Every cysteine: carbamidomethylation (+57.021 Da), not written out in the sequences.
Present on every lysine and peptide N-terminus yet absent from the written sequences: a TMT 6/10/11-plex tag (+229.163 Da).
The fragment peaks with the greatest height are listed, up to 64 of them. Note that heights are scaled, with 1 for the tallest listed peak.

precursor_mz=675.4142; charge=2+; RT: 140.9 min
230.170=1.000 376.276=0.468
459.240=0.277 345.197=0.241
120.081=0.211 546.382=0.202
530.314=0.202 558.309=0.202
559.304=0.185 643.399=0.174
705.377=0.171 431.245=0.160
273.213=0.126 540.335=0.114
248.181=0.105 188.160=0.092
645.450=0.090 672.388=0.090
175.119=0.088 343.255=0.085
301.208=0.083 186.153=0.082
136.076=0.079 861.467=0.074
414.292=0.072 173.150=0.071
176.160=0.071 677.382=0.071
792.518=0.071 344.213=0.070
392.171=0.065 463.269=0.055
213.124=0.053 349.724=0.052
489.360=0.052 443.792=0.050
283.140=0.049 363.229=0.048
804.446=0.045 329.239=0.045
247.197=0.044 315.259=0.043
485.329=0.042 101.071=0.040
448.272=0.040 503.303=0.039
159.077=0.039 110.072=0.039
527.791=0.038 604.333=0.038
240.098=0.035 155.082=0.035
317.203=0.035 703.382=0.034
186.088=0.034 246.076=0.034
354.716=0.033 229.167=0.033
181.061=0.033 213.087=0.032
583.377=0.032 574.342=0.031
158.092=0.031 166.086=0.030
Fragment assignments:
mz,ion
376.276,y1+ +K
489.360,y2+ +I
546.382,y3+ +G
645.450,y4+ +V
792.518,y5+ +F
345.197,b1+ +D
459.240,b2+ +N
558.309,b3+ +V
705.377,b4+ +F
804.446,b5+ +V
861.467,b6+ +G
317.203,a1+
431.245,a2+
530.314,a3+
677.382,a4+
120.081,F immonium
230.170,intact tag
Likeliest peptide: DNVFVGIK
Conf.: confident, 99%
Mods: only the fixed ones | Formula: C57[13C]8H106N12[15N]2O16 | Theoretical neutral mass: 1348.8120 Da | Bond coverage: 7 of 7 | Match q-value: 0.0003 | Neutral mass: 1348.814 Da | Stretches of unproven order: none

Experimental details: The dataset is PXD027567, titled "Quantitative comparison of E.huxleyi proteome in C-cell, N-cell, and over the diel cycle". Sample species: Emiliania huxleyi. Protease: trypsin. Mass spectrometer: Q Exactive HF. Fragmentation method: HCD.